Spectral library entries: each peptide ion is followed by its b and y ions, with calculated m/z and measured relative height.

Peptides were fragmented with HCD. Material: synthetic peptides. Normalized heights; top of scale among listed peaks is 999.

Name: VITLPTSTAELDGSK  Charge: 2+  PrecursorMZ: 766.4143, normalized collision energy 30
* 147.113 -> 30 "y1"
* 213.160 -> 320 "b2"
* 291.166 -> 50 "y3"
* 314.207 -> 559 "b3"
* 406.193 -> 140 "y4"
* 427.292 -> 30 "b4"
* 519.277 -> 100 "y5"
* 553.272 -> 340 "y11 2+"
* 609.814 -> 60 "y12 2+"
* 648.320 -> 60 "y6"
* 719.357 -> 60 "y7"
* 820.405 -> 50 "y8"
* 907.437 -> 100 "y9"
* 1008.484 -> 80 "y10"
* 1105.537 -> 999 "y11"
* 1218.621 -> 60 "y12"
* 1319.669 -> 160 "y13"

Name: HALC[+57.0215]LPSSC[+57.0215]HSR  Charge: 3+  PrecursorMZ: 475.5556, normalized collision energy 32
* 175.119 -> 90 "y1"
* 200.109 -> 40 "y3 2+"
* 209.103 -> 330 "b2"
* 241.613 -> 80 "b4 2+"
* 262.151 -> 110 "y2"
* 322.187 -> 190 "b3"
* 323.640 -> 70 "y5 2+"
* 367.156 -> 30 "y6 2+"
* 399.210 -> 160 "y3"
* 415.682 -> 320 "y7 2+"
* 472.224 -> 40 "y8 2+"
* 482.218 -> 759 "b4"
* 559.241 -> 170 "y4"
* 595.302 -> 390 "b5"
* 646.273 -> 390 "y5"
* 733.305 -> 539 "y6"
* 779.387 -> 40 "b7"
* 830.357 -> 999 "y7"
* 1103.472 -> 40 "y9"

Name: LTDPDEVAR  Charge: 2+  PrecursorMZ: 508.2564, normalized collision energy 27
* 175.119 -> 30 "y1"
* 215.139 -> 310 "b2"
* 246.156 -> 30 "y2"
* 330.166 -> 110 "b3"
* 343.677 -> 330 "y6 2+"
* 345.224 -> 30 "y3"
* 401.190 -> 230 "y7 2+"
* 451.714 -> 20 "y8 2+"
* 474.267 -> 70 "y4"
* 589.294 -> 70 "y5"
* 686.347 -> 999 "y6"
* 801.374 -> 779 "y7"
* 902.421 -> 250 "y8"

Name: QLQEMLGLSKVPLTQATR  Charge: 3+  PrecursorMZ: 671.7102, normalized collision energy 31
* 175.119 -> 30 "y1"
* 242.150 -> 60 "b2"
* 347.204 -> 20 "y3"
* 370.208 -> 20 "b3"
* 393.727 -> 130 "y7 2+"
* 443.261 -> 20 "y8 2+"
* 475.262 -> 30 "y4"
* 507.309 -> 10 "y9 2+"
* 550.825 -> 20 "y10 2+"
* 576.310 -> 110 "y5"
* 635.878 -> 90 "y12 2+"
* 689.394 -> 60 "y6"
* 692.420 -> 100 "y13 2+"
* 757.940 -> 80 "y14 2+"
* 786.447 -> 999 "y7"
* 822.461 -> 100 "y15 2+"
* 885.515 -> 140 "y8"
* 886.490 -> 160 "y16 2+"
* 943.032 -> 20 "y17 2+"
* 1000.513 -> 10 "b9"
* 1013.610 -> 40 "y9"
* 1100.642 -> 60 "y10"
* 1270.748 -> 20 "y12"